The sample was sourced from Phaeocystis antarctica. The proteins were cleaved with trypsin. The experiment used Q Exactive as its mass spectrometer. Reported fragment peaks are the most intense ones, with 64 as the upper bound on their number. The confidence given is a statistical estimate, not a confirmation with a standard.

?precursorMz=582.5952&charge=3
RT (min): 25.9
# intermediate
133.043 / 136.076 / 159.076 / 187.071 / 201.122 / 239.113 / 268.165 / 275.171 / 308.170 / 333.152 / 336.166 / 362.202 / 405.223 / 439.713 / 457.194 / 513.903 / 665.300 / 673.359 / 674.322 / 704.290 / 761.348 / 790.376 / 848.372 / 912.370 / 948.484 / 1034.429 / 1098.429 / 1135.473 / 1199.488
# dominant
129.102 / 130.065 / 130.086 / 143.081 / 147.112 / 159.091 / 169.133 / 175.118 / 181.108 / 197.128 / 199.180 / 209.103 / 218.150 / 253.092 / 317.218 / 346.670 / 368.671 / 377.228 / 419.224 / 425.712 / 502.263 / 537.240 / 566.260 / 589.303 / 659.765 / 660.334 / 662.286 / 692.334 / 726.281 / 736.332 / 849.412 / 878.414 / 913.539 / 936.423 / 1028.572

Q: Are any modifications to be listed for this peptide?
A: Yep: carbamidomethylation on C11 and oxidation on M12.

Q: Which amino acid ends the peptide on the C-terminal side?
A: Lysine, symbol K.

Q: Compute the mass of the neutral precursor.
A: It is 1744.764 Da, since (m/z − 1.00728) × 3 gives that value.

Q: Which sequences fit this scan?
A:
#1 AAPVAHTGEWC(cam)M(ox)GSGAK [99%]

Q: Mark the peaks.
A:
- 147.112: y1+ +K
- 218.150: y2+ +A
- 275.171: y3+ +G
- 362.202: y4+ +S
- 419.224: y5+ +G
- 566.260: y6+ +M(ox)
- 726.281: y7+ +C(cam)
- 912.370: y8+ +W
- 1098.429: y10+ +GE
- 1199.488: y11+ +T
- 704.290: y13++ +AH
- 143.081: b2+ +AA
- 129.102: y1-H2O+
- 130.086: y1-NH3+
- 201.122: y2-NH3+
- 502.263: y6-CH4SO+
- 662.286: y7-CH4SO+
- 848.372: y8-CH4SO+
- 1034.429: y10-CH4SO+
- 1135.473: y11-CH4SO+
- 659.765: y12-H2O++
- 268.165: int(APV)
- 308.170: int(VAH)
- 405.223: int(PVAH)
- 133.043: imm. C(cam)
- 159.091: imm. W

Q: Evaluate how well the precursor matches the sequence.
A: The m/z should be 582.5960 in theory, so the error is -1.3 ppm.

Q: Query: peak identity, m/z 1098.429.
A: What appears at m/z 1098.429 is y10+, namely the last 10 residues (GEWCMGSGAK), charge 1+.